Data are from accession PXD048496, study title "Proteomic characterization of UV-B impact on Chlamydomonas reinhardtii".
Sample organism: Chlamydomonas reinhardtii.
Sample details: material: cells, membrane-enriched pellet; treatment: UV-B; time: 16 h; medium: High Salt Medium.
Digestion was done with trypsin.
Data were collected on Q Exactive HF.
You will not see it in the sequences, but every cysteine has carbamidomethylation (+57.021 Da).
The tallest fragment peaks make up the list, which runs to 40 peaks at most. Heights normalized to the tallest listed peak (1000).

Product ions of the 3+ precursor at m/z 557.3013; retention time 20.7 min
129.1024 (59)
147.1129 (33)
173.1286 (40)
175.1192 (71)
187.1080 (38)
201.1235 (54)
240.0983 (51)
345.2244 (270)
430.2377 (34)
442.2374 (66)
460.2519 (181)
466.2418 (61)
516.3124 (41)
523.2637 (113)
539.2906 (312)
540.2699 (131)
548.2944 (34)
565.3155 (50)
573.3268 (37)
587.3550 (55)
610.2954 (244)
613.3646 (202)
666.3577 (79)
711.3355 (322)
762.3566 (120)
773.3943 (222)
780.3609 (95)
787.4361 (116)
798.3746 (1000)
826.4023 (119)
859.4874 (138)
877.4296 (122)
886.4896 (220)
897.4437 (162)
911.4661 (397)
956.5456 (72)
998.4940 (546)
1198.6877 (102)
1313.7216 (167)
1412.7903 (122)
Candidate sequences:
1. EQVDAARAELAAAQVK	probable
Mods: none
Chemical formula: C70H120N22O25
Mass error: +1.5 ppm
Cleavages seen: 6 of 15
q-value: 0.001
From protein: NAD(P)-binding domain-containing protein (CHLRE_06g269050v5, A0A2K3DN68)
Position in protein: 349-364
Taxon: Chlamydomonas reinhardtii
Neutral mass: 1668.882 Da
Annotated peaks:
147.1129: y1
516.3124: y5
587.3550: y6
1198.6877: y12
1313.7216: y13
1412.7903: y14
129.1024: y1-H2O
240.0983: b2-H2O